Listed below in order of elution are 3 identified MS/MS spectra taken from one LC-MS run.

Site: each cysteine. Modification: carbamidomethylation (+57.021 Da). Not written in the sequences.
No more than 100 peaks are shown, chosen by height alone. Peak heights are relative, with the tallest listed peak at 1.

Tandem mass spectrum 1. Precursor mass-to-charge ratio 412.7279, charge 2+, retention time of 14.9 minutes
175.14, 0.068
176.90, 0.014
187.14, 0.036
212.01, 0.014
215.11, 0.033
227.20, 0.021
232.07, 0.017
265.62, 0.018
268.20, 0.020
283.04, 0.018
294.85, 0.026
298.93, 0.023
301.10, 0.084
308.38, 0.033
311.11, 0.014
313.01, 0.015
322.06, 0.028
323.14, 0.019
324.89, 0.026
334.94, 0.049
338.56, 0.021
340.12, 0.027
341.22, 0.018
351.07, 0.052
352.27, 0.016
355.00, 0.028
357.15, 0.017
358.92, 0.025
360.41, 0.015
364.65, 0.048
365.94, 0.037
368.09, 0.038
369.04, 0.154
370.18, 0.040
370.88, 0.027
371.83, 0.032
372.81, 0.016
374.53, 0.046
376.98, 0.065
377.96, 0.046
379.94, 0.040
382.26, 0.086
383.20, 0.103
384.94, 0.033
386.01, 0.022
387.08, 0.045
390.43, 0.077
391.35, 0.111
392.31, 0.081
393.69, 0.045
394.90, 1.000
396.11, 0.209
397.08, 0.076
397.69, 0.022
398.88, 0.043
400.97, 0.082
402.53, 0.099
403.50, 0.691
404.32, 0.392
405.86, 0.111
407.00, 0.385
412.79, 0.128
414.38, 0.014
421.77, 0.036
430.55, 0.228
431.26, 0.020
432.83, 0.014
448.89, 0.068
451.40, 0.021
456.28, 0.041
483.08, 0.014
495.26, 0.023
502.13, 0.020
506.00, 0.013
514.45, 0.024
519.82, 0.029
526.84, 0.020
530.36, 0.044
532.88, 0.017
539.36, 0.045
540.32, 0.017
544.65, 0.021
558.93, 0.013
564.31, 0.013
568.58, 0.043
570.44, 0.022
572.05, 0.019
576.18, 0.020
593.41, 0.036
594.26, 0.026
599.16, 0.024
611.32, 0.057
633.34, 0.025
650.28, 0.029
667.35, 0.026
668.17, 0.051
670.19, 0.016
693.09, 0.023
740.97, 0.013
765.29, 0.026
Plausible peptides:
1. REIGHGR	firm, 98%
Modifications: none
Precursor mass error: -0.0 ppm
Share of listed intensity explained: 18%
Order not fixed by the main ion series: E2-G4, H5-G6
Fragment matches:
- prec-H2O^2, 403.50
- y3, 369.04
- b3-NH3, 382.26
- y1, 175.14
- y6, 668.17
- b4, 456.28
- y3+i, 370.18

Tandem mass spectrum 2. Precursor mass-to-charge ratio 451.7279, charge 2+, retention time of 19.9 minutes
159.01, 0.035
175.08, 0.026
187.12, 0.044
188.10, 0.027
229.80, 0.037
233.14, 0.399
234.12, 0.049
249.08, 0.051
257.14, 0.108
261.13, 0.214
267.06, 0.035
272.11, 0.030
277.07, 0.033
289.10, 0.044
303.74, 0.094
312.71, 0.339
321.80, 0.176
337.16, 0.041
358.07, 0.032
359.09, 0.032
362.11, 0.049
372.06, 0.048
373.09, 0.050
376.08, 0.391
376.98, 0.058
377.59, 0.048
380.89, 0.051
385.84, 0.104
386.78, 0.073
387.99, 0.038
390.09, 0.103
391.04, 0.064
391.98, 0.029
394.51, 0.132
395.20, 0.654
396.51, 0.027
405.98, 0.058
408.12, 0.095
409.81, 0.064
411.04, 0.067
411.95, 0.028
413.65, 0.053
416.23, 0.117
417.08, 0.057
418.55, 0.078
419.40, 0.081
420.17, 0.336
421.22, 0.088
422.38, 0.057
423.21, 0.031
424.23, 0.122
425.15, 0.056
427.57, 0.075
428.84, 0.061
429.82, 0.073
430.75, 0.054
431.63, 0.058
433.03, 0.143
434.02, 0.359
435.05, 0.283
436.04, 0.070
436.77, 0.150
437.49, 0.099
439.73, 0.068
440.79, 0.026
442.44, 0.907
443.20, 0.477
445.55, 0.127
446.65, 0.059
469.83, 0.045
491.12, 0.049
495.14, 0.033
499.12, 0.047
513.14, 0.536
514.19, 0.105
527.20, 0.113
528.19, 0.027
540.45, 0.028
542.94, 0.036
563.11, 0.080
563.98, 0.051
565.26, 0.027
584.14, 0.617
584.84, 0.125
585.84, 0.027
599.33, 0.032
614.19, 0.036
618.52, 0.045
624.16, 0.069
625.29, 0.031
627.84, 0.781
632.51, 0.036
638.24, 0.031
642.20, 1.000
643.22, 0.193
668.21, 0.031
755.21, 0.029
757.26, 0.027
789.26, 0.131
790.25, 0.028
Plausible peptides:
1. IFEHSNR	firm, 99%
Modifications: none
Precursor mass error: +0.7 ppm
Share of listed intensity explained: 43%
Order not fixed by the main ion series: none
Fragment matches:
- y5, 642.20
- prec-H2O^2, 442.44
- y6^2, 395.20
- y4, 513.14
- a2, 233.14
- y3, 376.08
- b2, 261.13
- y5+i, 643.22
- y5^2, 321.80
- y6, 789.26
- b4, 527.20
- y4^2, 257.14
- y4+i, 514.19
- b3, 390.09
- y5-H2O, 624.16
- y3+i, 376.98
- a3, 362.11
- b3-H2O, 372.06
- y2, 289.10
- b5, 614.19
- y4-H2O, 495.14
- y3-H2O, 358.07
- y5-H2O+i, 625.29
- y6+i, 790.25
- b4+i, 528.19
- y1, 175.08

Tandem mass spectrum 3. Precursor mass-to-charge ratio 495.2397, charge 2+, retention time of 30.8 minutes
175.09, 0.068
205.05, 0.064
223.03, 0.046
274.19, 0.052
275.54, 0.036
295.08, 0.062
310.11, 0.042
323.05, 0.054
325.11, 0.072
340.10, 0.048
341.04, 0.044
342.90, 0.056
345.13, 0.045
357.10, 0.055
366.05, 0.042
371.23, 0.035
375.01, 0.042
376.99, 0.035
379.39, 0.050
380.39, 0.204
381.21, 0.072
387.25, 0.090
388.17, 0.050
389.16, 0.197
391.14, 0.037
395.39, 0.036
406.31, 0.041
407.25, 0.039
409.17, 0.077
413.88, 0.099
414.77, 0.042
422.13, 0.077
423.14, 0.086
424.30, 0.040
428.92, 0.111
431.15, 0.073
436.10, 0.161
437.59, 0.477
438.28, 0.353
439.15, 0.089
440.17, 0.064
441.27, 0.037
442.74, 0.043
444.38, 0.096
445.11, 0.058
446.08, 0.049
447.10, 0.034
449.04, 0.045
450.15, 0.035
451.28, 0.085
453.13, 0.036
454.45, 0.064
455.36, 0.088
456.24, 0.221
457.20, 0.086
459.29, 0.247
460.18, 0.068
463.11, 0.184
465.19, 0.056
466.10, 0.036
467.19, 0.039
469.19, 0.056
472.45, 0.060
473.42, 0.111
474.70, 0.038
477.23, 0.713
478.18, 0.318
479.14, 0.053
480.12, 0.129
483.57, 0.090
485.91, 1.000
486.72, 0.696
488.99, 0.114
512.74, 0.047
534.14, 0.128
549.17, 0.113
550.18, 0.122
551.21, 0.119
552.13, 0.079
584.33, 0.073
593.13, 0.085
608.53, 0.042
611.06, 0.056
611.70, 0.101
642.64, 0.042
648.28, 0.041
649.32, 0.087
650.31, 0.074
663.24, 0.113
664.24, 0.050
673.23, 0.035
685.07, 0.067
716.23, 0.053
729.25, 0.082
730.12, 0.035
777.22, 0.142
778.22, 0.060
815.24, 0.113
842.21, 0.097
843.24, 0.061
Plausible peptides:
1. DPNEM[Oxidation]LVR	firm, 99%
Modifications: oxidation on M5
Precursor mass error: +0.1 ppm
Share of listed intensity explained: 27%
Order not fixed by the main ion series: none
Fragment matches:
- prec-H2O^2, 485.91
- y7^2, 437.59
- b4, 456.24
- y6^2, 389.16
- y6, 777.22
- y4, 534.14
- b7, 815.24
- y5, 663.24
- y3, 387.25
- b4+i, 457.20
- y1, 175.09
- y6+i, 778.22
- b6, 716.23
- y2, 274.19
- y5+i, 664.24

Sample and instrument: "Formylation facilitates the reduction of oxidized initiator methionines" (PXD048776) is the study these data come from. The analysed material came from Escherichia coli. The study asks how formylation or acetylation of initiator methionines affects their oxidation and their enzymatic reduction by methionine sulfoxide reductases. These two runs appear to be in vitro assays of a formylated MobB N-terminal substrate reduced by MsrA or by MsrB. The sample: method: C18 nanoLC, Orbitrap Fusion Lumos, positive mode, DDA CID. Peptides were generated by digestion with trypsin. Fragmentation technique: CID. Expect fragment mass errors of up to 0.5 m/z.